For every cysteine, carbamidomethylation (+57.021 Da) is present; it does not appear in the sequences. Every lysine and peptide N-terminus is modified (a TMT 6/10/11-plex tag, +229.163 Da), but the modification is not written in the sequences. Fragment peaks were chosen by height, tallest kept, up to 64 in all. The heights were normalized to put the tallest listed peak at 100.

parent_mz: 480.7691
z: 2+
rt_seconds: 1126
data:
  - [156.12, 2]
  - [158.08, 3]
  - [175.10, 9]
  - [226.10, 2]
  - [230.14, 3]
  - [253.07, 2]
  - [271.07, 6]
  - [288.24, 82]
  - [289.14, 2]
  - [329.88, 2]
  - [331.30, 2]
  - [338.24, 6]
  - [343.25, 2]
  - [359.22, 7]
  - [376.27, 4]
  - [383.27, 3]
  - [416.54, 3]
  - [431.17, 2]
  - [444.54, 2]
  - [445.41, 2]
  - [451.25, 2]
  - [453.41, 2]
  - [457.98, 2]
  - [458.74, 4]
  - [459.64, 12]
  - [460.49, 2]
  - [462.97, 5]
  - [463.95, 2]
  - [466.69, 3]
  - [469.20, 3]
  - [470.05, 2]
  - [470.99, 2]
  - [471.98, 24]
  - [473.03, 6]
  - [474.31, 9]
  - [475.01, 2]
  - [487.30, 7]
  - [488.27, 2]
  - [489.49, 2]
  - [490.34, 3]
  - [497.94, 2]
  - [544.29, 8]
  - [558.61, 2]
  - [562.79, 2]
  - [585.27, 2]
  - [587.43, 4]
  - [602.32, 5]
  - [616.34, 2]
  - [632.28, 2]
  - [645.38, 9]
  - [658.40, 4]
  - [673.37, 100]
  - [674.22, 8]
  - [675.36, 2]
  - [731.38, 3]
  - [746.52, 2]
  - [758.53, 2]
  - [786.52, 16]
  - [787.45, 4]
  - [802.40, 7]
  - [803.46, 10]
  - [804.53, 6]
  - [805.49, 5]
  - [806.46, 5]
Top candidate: EGEGALR, 0.55; or DEIAGAR, 0.10
Neutral mass: 959.524 Da
Fragment ions for the leading candidate: y1-17 (158.08); y1 (175.10); y2 (288.24); precursor-18^2+ (471.98); a5 (645.38); b5 (673.37); b5 iso1 (674.22); b6 (786.52); b6 iso1 (787.45)

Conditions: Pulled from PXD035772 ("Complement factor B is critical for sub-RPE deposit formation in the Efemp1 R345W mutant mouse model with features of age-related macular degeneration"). The sample was sourced from Mus musculus. The proteins underwent trypsin digestion. The instrument in this experiment was Orbitrap Fusion Lumos; ions were fragmented by CID. MS2 resolution: low (0.5 m/z tolerance).